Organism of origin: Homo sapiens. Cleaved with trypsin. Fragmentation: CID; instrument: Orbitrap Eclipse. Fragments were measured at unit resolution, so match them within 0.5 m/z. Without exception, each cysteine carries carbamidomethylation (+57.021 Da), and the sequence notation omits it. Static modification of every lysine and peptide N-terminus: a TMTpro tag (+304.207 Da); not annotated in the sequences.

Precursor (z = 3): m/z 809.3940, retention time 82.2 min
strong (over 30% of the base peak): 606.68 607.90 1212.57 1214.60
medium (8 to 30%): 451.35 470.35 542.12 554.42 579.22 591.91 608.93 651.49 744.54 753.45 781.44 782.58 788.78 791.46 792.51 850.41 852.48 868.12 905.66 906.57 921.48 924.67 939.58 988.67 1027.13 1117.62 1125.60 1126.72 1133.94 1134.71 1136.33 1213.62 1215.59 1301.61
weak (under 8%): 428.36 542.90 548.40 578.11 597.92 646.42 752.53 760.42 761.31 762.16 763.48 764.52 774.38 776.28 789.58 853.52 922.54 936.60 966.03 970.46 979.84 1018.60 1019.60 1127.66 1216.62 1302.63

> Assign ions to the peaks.
763.48 -> y5 | 850.41 -> y6 +S | 921.48 -> y7 +A | 1117.62 -> y9 +PV | 1214.60 -> y10 +P | 607.90 -> y10²⁺ | 1301.61 -> y11 +S | 651.49 -> y11²⁺ | 753.45 -> b4 | 852.48 -> b5 +V | 939.58 -> b6 +S | 1125.60 -> b7 +W | 1212.57 -> b8 +S | 646.42 -> b9-H2O²⁺ | 744.54 -> y12²⁺ or b11-H2O²⁺ | 853.52 -> b5 isotope | 922.54 -> y7 isotope | 1213.62 -> b8 isotope | 1215.59 -> y10 isotope | 1302.63 -> y11 isotope

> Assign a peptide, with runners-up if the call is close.
1. DSVM[Oxidation]VSWSPPVASFDYYR (confidence 99%)

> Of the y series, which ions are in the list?
y5, y6, y7, y9, y10 and y11.

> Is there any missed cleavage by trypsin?
No site was missed.

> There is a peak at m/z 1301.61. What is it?
The signal at m/z 1301.61 corresponds to y11, namely the last 11 residues (SPPVASFDYYR), charge 1+.